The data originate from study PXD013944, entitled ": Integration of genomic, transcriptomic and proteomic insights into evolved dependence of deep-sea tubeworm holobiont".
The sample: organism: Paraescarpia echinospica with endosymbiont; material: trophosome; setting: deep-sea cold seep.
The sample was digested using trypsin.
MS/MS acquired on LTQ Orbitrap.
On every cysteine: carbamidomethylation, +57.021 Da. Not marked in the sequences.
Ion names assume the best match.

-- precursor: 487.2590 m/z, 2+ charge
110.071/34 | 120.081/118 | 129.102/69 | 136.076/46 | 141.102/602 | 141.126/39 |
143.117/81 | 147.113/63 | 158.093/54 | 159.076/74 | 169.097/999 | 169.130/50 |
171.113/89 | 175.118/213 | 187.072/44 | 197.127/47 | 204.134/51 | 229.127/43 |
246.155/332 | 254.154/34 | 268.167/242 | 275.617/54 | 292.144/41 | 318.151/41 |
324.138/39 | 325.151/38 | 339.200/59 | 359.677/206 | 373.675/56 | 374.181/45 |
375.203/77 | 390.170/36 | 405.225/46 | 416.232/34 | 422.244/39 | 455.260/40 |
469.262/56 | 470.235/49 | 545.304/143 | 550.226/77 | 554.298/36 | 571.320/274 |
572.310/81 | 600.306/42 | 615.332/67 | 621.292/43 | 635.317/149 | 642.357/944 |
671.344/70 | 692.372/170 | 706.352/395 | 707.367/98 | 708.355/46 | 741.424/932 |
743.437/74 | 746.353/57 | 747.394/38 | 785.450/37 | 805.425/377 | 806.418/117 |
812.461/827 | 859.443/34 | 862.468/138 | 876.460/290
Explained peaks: {"175.118": "y1 +R", "246.155": "y2 +A", "375.203": "y3 +E", "635.317": "y5 +M[+15.9949]L", "706.352": "y6 +A", "805.425": "y7 +V", "876.460": "y8 +A", "169.097": "b2 +PA", "268.167": "b3 +V", "339.200": "b4 +A", "158.093": "y1-NH3", "229.127": "y2-NH3", "571.320": "y5-CH4SO", "642.357": "y6-CH4SO", "741.424": "y7-CH4SO", "812.461": "y8-CH4SO", "859.443": "y8-NH3", "141.102": "a2", "455.260": "prec-CH4SO(2+)", "390.170": "int M[+15.9949]LE"}
Best candidate: PAVAM[+15.9949]LEAR
Confidence in the match: 0.99
Also possible: nothing close
PTMs: oxidation on M5; Formula: C41H72N12O13S; Calculated monoisotopic mass: 972.5063 Da; Mass error: -2.9 ppm; Share of listed intensity explained: 70%; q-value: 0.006; Termini: one end was not made by the enzyme; Residues the ladder does not order: M5-L6